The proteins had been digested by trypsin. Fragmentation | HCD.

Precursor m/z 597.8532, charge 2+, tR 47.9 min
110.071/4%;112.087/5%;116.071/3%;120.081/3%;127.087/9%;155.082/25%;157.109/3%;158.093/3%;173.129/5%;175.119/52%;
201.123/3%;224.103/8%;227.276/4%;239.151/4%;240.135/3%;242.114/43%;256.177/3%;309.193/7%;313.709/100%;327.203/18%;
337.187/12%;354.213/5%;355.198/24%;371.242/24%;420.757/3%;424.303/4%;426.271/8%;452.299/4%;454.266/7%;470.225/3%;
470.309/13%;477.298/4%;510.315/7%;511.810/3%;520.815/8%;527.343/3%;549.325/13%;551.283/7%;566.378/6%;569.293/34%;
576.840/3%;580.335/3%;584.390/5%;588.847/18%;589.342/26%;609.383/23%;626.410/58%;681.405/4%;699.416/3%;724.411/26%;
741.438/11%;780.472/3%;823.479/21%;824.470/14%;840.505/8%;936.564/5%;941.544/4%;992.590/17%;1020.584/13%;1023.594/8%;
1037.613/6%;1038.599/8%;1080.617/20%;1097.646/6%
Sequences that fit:
1. PGSLVDVRPVR: 99%
Precursor error: +3.2 ppm
Share of listed intensity explained: 89%
Backbone bonds with an ion: 9 of 10
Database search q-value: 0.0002
Cleavage: one end was not made by the enzyme
What each peak is:
| m/z | ion |
|---|---|
| 175.119 | y1 |
| 371.242 | y3 |
| 527.343 | y4 |
| 626.410 | y5 |
| 313.709 | y5^2 |
| 741.438 | y6 |
| 840.505 | y7 |
| 420.757 | y7^2 |
| 477.298 | y8^2 |
| 520.815 | y9^2 |
| 1097.646 | y10 |
| 549.325 | y10^2 |
| 155.082 | b2 |
| 242.114 | b3 |
| 355.198 | b4 |
| 454.266 | b5 |
| 569.293 | b6 |
| 824.470 | b8 |
| 1020.584 | b10 |
| 157.109 | y1-H2O |
| 158.093 | y1-NH3 |
| 256.177 | y2-H2O |
| 354.213 | y3-NH3 |
| 510.315 | y4-NH3 |
| 609.383 | y5-NH3 |
| 724.411 | y6-NH3 |
| 823.479 | y7-NH3 |
| 936.564 | y8-NH3 |
| 1023.594 | y9-NH3 |
| 511.810 | y9-H2O^2 |
| 1080.617 | y10-NH3 |
| 224.103 | b3-H2O |
| 337.187 | b4-H2O |
| 551.283 | b6-H2O |
| 127.087 | a2 |
| 327.203 | a4 |
| 426.271 | a5 |
| 992.590 | a10 |
| 588.847 | p-H2O^2 |
| 589.342 | p-NH3^2 |
| 173.129 | int(SL-CO) |
| 201.123 | int(SL) |
| 452.299 | int(VRPV) |
| 112.087 | R-NH3 immonium |